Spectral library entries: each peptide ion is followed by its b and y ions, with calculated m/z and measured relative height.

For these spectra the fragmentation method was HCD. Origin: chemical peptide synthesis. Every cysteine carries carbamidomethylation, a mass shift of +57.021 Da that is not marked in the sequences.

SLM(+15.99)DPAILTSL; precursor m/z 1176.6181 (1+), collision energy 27
1045.523, 10 (b10) / 976.502, 2 (y9) / 958.491, 28 (b9) /
857.444, 61 (b8) / 829.467, 9 (y8) / 744.360, 100 (b7) /
714.440, 26 (y7) / 631.276, 41 (b6) / 560.238, 4 (b5) /
546.350, 2 (y5) / 463.186, 17 (b4) / 433.266, 2 (y4) /
348.159, 4 (b3) / 201.123, 1 (b2)

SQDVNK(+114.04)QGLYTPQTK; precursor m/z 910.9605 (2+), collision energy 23
1605.823, 8 (y13) / 1391.728, 29 (y11) / 1348.649, 56 (b11) /
1277.685, 11 (y10) / 1247.601, 31 (b10) / 1084.538, 15 (b9) /
1035.547, 33 (y9) / 971.454, 6 (b8) / 914.433, 27 (b7) /
907.488, 61 (y8) / 867.444, 4 (y14^2) / 850.467, 8 (y7) /
837.908, 8 (b14^2) / 803.415, 52 (y13^2) / 786.374, 22 (b6) /
745.902, 18 (y12^2) / 737.383, 28 (y6) / 696.367, 13 (y11^2) /
574.320, 45 (y5) / 544.236, 11 (b5) / 473.272, 100 (y4) /
430.193, 14 (b4) / 376.219, 4 (y3) / 331.125, 19 (b3) /
248.160, 8 (y2) / 216.098, 7 (b2)

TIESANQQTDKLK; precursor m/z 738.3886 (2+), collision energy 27
1329.664, 8 (b12) / 1261.638, 100 (y11) / 1132.596, 58 (y10) /
1045.564, 31 (y9) / 974.527, 37 (y8) / 687.865, 9 (y12^2) /
431.214, 10 (b4) / 344.182, 20 (b3) / 260.197, 10 (y2) /
215.139, 97 (b2) / 147.113, 17 (y1)

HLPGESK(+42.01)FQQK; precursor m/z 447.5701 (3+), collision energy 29
807.436, 12 (y6) / 791.405, 14 (b7) / 720.404, 17 (y5) /
621.299, 5 (b6) / 602.322, 14 (y10^2) / 550.298, 99 (y4) /
534.267, 34 (b5) / 405.224, 32 (b4) / 403.230, 18 (y3) /
360.706, 5 (y5^2) / 275.653, 5 (y4^2) / 275.171, 27 (y2) /
251.150, 100 (b2) / 147.113, 78 (y1)

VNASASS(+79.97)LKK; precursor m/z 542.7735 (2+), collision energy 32
985.471, 22 (y9) / 871.428, 52 (y8) / 800.391, 38 (y7) /
713.359, 8 (y6) / 642.322, 9 (y5) / 493.239, 31 (y9^2) /
436.218, 12 (y8^2) / 400.699, 4 (y7^2) / 388.292, 4 (y3) /
285.156, 28 (b3) / 275.208, 11 (y2) / 214.119, 100 (b2) /
147.113, 16 (y1)

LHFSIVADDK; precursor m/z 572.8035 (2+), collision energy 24
1031.516, 1 (y9) / 998.494, 4 (b9) / 894.457, 100 (y8) /
883.467, 12 (b8) / 768.440, 2 (b7) / 747.388, 25 (y7) /
697.403, 5 (b6) / 660.356, 4 (y6) / 598.335, 4 (b5) /
547.272, 7 (y5) / 516.261, 68 (y9^2) / 485.251, 3 (b4) /
448.204, 6 (y4) / 398.219, 20 (b3) / 377.167, 3 (y3) /
262.140, 23 (y2) / 251.150, 86 (b2) / 147.113, 4 (y1)

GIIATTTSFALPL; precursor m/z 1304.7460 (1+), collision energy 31
892.477, 73 (b9) / 745.409, 54 (b8) / 658.377, 59 (b7) /
557.329, 65 (b6) / 456.282, 100 (b5) / 413.276, 46 (y4) /
355.234, 95 (b4) / 284.197, 16 (b3)

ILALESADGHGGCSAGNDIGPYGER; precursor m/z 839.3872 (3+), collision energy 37
1818.746, 1 (y18) / 1703.719, 3 (y17) / 1646.698, 2 (y16) /
1509.639, 35 (y15) / 1452.617, 14 (y14) / 1395.596, 5 (y13) /
1235.565, 13 (y12) / 1148.533, 12 (y11) / 1145.493, 6 (y23^2) /
1109.974, 3 (y22^2) / 1078.489, 13 (b22^2) / 1077.496, 27 (y10) /
1053.432, 4 (y21^2) / 1020.474, 7 (y9) / 988.911, 4 (y20^2) /
945.395, 3 (y19^2) / 909.877, 4 (y18^2) / 906.432, 12 (y8) /
852.363, 6 (y17^2) / 823.852, 17 (y16^2) / 791.405, 71 (y7) /
678.321, 79 (y6) / 621.299, 28 (y5) / 618.286, 2 (y12^2) /
561.283, 2 (b12^2) / 524.246, 6 (y4) / 411.297, 2 (b4) /
361.183, 14 (y3) / 311.153, 2 (y5^2) / 304.162, 3 (y2) /
298.213, 53 (b3) / 227.175, 100 (b2) / 175.119, 26 (y1)

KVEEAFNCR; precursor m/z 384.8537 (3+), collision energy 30
704.361, 2 (b6) / 667.298, 1 (y5) / 596.261, 33 (y4) /
557.293, 28 (b5) / 486.256, 20 (b4) / 449.193, 100 (y3) /
357.213, 11 (b3) / 335.150, 27 (y2) / 298.634, 4 (y4^2) /
228.171, 4 (b2) / 225.100, 1 (y3^2) / 175.119, 29 (y1)